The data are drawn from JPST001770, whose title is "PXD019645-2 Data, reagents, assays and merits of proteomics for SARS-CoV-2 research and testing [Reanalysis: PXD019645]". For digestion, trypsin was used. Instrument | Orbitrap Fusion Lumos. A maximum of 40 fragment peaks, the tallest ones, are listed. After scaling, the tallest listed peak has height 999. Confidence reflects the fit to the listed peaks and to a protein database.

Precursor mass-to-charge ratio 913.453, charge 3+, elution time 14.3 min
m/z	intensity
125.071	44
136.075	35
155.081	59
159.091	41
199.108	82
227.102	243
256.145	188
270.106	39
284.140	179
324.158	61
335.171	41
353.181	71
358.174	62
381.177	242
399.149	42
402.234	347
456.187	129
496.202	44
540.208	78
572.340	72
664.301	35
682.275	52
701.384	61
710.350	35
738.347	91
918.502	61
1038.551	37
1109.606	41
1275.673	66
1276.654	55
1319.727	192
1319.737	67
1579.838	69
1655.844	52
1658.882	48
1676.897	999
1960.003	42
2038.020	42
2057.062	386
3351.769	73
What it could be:
- GDPEPWPGPEPPYPLASLHEGLPGTK [near certain, 99%]
Matched intensity: 78%
Cleavages seen: 13 of 25
Observed mass: 2737.337 Da
Identified fragments: y16 1676.90 | y20 2057.06 | y4 402.23 | int(PE) 227.10 | int(PGPE) 381.18 | y13 1319.73 | int(PW-CO) 256.15 | int(PW) 284.14 | int(PE-CO) 199.11 | y6 572.34 | y15 1579.84 | int(PPY) 358.17 | y7 701.38 | int(PG) 155.08 | b6 682.28 | y16-H2O 1658.88 | b5 496.20 | y19 1960.00 | b4 399.15 | y11 1109.61 | Imm-W 159.09 | b3 270.11 | y10 1038.55 | Imm-Y 136.08